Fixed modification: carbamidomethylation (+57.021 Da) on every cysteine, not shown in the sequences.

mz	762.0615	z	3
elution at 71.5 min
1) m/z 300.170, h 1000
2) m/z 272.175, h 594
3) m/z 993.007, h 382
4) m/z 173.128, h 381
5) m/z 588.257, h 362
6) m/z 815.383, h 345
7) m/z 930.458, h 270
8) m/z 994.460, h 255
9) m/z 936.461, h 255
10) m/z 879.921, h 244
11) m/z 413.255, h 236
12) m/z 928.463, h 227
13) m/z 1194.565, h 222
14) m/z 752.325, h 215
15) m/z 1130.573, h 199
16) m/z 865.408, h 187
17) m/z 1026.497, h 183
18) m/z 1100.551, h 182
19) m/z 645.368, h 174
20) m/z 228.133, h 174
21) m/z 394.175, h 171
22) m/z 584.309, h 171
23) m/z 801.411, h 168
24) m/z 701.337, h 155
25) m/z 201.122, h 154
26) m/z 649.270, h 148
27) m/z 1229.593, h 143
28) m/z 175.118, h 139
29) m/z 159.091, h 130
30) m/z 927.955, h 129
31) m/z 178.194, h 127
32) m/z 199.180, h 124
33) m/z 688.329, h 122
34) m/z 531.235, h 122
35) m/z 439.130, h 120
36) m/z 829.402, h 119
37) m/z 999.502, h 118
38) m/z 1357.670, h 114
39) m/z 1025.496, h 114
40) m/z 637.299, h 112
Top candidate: IWILTGDKQETAINIGHSCK
Confidence in the match: 99%
Mods: only the fixed ones
Chemical formula: C100H162N28O31S
Calculated monoisotopic mass: 2283.1682 Da
Share of listed intensity explained: 60%
Species: Homo sapiens
Observed mass: 2283.163 Da
Order not fixed by the main ion series: I1-W2, G6-Q9, S18-K20
Interpreted peaks: b2 at 300.17; a2 at 272.18; y18++ at 993.01; y5 at 588.26; y7 at 815.38; y17++ at 936.46; y16++ at 879.92; b3 at 413.26; y8 at 928.46; y10 at 1100.55; int(IN) at 228.13; y3 at 394.18; b10-NH3++ at 584.31; y6 at 701.34; y11 at 1229.59; immonium W at 159.09; y17-NH3++ at 927.96; y4 at 531.24; y15++ at 829.40; y9 at 999.50
Probable co-eluting peptide: TVQSLEIDLDSM[Oxidation]R, 2+, precursor 761.87. Ions: y1 at 175.12; b2 at 201.12; y5 at 637.30; y6 at 752.33; y7 at 865.41; y10 at 1194.57

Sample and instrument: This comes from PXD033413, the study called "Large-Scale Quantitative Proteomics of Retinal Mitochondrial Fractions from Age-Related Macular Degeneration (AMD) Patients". This sample is of Homo sapiens origin. Label-free quantitative proteomics of organelle (mitochondria)-enriched fractions of retinal pigment epithelium from human donor eyes, comparing donors without AMD (Minnesota Grading System stage 1) with donors with early AMD (stage 2). The aim is to find dysregulation of the RPE mitochondrial proteome during the transition from healthy aging to early AMD. Protein digestion was performed with trypsin. The spectra were recorded on Orbitrap Fusion Lumos.